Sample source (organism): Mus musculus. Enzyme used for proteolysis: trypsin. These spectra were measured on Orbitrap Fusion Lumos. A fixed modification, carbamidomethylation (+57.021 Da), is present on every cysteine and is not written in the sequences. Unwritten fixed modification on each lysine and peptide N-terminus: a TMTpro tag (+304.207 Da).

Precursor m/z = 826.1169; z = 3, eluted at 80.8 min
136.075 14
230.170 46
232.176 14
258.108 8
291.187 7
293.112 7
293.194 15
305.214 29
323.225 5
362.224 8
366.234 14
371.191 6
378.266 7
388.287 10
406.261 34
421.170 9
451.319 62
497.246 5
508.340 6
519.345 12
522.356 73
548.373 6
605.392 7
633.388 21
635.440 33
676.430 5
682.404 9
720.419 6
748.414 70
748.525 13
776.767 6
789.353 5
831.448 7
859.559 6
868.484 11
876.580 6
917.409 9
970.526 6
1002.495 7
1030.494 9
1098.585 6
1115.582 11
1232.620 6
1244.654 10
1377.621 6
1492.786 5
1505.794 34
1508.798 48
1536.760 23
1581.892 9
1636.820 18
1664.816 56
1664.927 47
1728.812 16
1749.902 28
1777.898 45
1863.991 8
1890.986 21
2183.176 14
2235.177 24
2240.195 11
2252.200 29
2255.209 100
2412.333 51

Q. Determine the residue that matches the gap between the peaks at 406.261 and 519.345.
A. The spacing of 113.084 matches leucine or isoleucine (L/I), whose residue mass is 113.084.

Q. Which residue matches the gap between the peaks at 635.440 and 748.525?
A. The spacing comes out at 113.085. That corresponds to leucine or isoleucine (L/I), residue mass 113.084.

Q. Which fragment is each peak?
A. y1 (451.32) | y2 (522.36) | y3 (635.44) | y4 (748.53) | y5 (876.58) | y10 (1581.89) | b1 (406.26) | b2 (519.35) | b3 (633.39) | b4 (748.41) | b11 (1728.81) | y5-NH3 (859.56) | y11-CH4SO (1664.93) | b5-CH4SO (831.45) | b8-CH4SO (1244.65) | b10-CH4SO (1536.76) | b11-CH4SO (1664.82) | b12-CH4SO (1777.90) | b13-CH4SO (1890.99) | a1 (378.27) | a3 (605.39) | a4 (720.42) | EQL internal (371.19) | QEY internal (421.17) | imm Y (136.08) | whole tag (305.21)

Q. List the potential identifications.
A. TLNDM(+15.99)RQEYEQLIAK
ID confidence: near certain

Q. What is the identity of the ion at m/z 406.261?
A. For m/z 406.261, the assignment is b1: the first residue (T), charge 1+.

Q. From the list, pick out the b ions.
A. b1, b2, b3, b4 and b11.

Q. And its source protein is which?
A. Keratin, type I cytoskeletal 9 (KRT9, P35527, Homo sapiens), residues 322 to 336.